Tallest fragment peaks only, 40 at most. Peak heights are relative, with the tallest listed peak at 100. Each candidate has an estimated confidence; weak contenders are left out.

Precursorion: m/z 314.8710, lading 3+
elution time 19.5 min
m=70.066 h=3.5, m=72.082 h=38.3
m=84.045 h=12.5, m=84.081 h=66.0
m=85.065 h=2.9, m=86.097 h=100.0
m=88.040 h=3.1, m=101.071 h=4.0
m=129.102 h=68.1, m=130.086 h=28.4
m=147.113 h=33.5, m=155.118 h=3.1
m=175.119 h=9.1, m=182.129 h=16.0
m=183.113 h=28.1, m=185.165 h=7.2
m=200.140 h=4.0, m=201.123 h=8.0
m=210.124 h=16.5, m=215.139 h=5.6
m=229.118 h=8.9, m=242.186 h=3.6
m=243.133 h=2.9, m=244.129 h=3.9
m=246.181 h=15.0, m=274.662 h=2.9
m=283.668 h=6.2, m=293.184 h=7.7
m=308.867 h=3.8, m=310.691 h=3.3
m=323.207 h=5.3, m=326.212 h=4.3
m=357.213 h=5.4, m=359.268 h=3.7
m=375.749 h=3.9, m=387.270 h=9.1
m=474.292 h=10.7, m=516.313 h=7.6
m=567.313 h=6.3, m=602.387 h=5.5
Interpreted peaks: 86.097 is imm(L/I); 129.102 is y_1-H2O; 84.081 is imm(K-NH3); 72.082 is imm(V); 147.113 is y_1; 130.086 is y_1-NH3; 210.124 is b_2-H2O; 246.181 is y_2; 84.045 is imm(Q-NH3); 474.292 is y_4; 229.118 is internal DL; 201.123 is internal DL-CO; 293.184 is y_5-NH3^2; 567.313 is b_5-NH3; 283.668 is b_5-H2O^2; 602.387 is y_5; 357.213 is internal LKD; 323.207 is b_3-H2O; 101.071 is a_1; 200.140 is a_2; 244.129 is internal KD; 308.867 is p-H2O^3; 359.268 is y_3; 242.186 is internal LK; 88.040 is imm(D)
Hits: {"QVLKDLVK": 0.99}
PTMs: none; Calculated mass: 941.5910 Da; Mass error: +0.2 ppm; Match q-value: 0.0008; Observed mass: 941.591 Da

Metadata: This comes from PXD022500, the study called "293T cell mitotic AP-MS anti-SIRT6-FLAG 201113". Species: Homo sapiens. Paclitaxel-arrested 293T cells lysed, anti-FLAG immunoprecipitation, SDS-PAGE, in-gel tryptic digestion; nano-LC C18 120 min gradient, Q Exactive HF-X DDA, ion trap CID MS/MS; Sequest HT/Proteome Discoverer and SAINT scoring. Sample conditions: strain: HEK293T; material: cells; treatment: paclitaxel (mitotic arrest); time: mitosis; medium: DMEM with 10% fetal bovine serum; extract: anti-FLAG immunoprecipitation, in-gel digest. The protease here was trypsin. The experiment used HCD for fragmentation.